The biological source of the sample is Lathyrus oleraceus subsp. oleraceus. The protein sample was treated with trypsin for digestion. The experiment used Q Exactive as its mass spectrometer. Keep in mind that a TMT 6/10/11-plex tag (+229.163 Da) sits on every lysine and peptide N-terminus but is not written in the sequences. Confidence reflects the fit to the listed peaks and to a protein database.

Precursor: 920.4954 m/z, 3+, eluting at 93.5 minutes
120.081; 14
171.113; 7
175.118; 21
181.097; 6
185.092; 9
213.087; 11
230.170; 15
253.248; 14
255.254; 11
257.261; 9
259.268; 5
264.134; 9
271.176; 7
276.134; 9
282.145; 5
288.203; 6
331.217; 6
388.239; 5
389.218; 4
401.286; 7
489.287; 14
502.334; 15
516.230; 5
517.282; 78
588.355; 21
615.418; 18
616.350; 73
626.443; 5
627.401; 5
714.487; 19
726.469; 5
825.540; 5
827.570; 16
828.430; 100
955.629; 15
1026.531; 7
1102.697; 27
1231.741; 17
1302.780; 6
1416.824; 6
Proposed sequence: TGEVPDPTTTDNAEFQLVLTIIR (0.99)
Mods: only the fixed ones | Calculated mass: 2758.4592 Da | Explained intensity: 86% | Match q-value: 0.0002 | Protein: Adenosylhomocysteinase (KIW84_071912, A0A9D4VK01) | Position in protein: 160-182 | Species: Pisum sativum | Stretches of unproven order: P5-D6, P7-T8, T9-D11
Peak identities: 120.081 (immonium F), 175.118 (y1), 185.092 (internal PD-CO), 213.087 (internal PD), 230.170 (whole tag), 271.176 (y2-NH3), 276.134 (internal FQ), 288.203 (y2), 331.217 (b1), 388.239 (b2), 389.218 (internal FQL), 401.286 (y3), 489.287 (a3), 502.334 (y4), 516.230 (internal PTTTD), 517.282 (b3), 588.355 (a4), 615.418 (y5), 616.350 (b4), 714.487 (y6), 827.570 (y7), 828.430 (b6), 955.629 (y8), 1026.531 (b8), 1102.697 (y9), 1231.741 (y10), 1302.780 (y11), 1416.824 (y12)